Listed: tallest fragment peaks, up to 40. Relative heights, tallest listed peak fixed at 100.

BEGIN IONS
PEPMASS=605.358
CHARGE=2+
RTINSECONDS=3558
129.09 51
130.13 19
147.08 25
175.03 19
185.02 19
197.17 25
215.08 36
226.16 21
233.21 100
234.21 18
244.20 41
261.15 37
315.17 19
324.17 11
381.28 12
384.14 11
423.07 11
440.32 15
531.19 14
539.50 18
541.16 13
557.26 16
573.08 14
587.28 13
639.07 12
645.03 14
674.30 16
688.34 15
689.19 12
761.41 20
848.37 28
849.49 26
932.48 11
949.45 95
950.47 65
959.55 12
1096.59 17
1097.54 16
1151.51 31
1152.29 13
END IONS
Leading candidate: IFTSSTSLLLK (confidence 0.99)
Monoisotopic mass: 1208.7016 Da | Intensity explained: 42% | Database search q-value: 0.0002 | Precursor neutral mass: 1208.701 Da
Peak assignments:
a2	233.21
y9	949.45
y1-H2O	129.09
b2	261.15
y8	848.37
y1	147.08
y7	761.41
y10	1096.59
y6	674.30
y7 2+	381.28
b9-H2O or y9-NH3	932.48

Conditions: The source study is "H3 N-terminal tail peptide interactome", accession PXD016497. Organism(s): Xenopus laevis. Conditions of this sample: material: egg extract; extract: biotinylated H3.3 N-terminal tail peptide pull-down, streptavidin beads. The protein sample was treated with trypsin for digestion. Fragmentation: HCD; instrument: Orbitrap Fusion. Low-resolution MS/MS; allow 0.5 m/z on fragment masses.